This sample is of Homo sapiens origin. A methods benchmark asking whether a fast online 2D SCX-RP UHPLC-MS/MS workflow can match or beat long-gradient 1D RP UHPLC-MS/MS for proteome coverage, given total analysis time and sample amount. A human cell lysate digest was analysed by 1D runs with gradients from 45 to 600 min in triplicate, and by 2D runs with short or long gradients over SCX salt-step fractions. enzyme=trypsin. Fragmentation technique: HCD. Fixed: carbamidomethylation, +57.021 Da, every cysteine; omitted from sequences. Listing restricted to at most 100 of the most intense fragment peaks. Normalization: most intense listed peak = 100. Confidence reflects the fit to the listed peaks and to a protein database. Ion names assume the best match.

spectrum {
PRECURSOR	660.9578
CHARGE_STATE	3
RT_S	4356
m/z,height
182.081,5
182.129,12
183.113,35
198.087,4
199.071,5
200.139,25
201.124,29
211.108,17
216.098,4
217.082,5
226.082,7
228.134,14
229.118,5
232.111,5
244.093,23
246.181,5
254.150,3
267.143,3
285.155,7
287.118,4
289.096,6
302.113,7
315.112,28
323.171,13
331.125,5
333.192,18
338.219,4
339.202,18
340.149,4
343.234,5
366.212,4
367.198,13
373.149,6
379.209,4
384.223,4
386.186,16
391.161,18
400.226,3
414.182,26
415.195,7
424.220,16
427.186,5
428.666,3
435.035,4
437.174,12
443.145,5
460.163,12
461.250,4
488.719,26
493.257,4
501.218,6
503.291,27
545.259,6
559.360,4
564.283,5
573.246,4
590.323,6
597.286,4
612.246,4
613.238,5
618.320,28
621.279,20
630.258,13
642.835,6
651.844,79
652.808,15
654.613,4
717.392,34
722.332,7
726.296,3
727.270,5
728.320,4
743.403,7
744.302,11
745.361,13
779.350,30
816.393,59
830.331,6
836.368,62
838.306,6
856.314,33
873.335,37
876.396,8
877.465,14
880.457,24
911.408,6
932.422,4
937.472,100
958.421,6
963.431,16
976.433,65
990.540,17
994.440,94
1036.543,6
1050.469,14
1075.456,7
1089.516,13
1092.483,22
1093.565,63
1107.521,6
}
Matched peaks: 198.087 is internal GTG-H2O | 216.098 is internal GTG | 287.118 is a3 | 315.112 is b3 | 331.125 is internal SEN | 333.192 is y2 | 386.186 is a4 | 414.182 is b4 | 461.250 is y3 | 488.719 is y9-H2O++ | 501.218 is b5 | 545.259 is y10-H2O++ | 612.246 is b6-H2O | 621.279 is y4 | 630.258 is b6 | 654.613 is p-H2O+++ | 722.332 is y5 | 726.296 is b7-H2O | 727.270 is b7-NH3 | 744.302 is b7 | 779.350 is y6 | 836.368 is y7 | 856.314 is b8-NH3 | 873.335 is b8 | 976.433 is y9-H2O | 994.440 is y9 | 1089.516 is y10-H2O | 1107.521 is y10
Possible identities:
* GPCVSENEIGTGGTCQWK via the M+1 peak, strong, 90%
Molecular formula: C81H126N24O30S2
Bonds covered: 13 of 17
Source protein: Protein transport protein Sec23A (SEC23A, Q15436)
Measured neutral mass: 1979.852 Da (M+1 peak)